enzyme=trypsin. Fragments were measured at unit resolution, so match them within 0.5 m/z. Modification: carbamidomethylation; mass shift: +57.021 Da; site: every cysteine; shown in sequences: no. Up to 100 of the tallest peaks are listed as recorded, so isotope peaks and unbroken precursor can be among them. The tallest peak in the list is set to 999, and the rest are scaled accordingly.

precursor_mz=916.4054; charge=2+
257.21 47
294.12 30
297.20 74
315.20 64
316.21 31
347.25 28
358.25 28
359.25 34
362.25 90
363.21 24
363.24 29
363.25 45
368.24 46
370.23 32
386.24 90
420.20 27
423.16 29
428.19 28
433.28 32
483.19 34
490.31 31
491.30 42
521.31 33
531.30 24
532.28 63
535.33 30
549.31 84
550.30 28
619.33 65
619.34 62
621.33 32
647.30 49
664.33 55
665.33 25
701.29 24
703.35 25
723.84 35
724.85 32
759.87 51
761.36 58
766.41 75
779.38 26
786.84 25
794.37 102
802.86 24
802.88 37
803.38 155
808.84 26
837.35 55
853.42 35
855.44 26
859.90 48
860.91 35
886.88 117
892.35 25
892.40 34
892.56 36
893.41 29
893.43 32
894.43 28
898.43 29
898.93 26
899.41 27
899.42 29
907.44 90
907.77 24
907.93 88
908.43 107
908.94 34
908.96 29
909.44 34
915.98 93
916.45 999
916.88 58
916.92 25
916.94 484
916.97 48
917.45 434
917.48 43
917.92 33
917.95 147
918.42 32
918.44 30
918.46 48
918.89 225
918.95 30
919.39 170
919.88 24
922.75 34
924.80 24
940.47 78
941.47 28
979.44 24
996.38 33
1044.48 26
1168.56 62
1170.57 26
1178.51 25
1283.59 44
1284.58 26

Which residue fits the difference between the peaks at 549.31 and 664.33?
The match is aspartate (D): gap 115.02, residue mass 115.03.

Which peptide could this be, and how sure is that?
LNSAYDNNSSFEGASQK (confident)

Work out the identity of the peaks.
362.25 is y3 +SQK, 433.28 is y4 +A, 490.31 is y5 +G, 619.33 is y6 +E, 766.41 is y7 +F, 853.42 is y8 +S, 940.47 is y9 +S, 1168.56 is y11 +NN, 1283.59 is y12 +D, 723.84 is y13 2+ +Y, 802.88 is y15 2+ +SA, 859.90 is y16 2+ +N, 315.20 is b3 +LNS, 386.24 is b4 +A, 549.31 is b5 +Y, 664.33 is b6 +D, 892.40 is b8 +NN, 979.44 is b9 +S, 257.21 is y2-H2O, 297.20 is b3-H2O, 368.24 is b4-H2O, 531.30 is b5-H2O, 532.28 is b5-NH3, 647.30 is b6-NH3, 761.36 is b7-NH3, 358.25 is a4, 521.31 is a5, 907.44 is precursor-H2O 2+, 363.21 is y3 isotope, 550.30 is b5 isotope, 665.33 is b6 isotope, 941.47 is y9 isotope, 1284.58 is y12 isotope

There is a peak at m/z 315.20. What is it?
The m/z 315.20 peak is b3, meaning the first 3 residues (LNS), charge 1+.

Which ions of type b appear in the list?
b3, b4, b5, b6, b8 and b9.

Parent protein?
N-glycosylation protein EOS1 (EOS1, P53938), residues 97 to 113.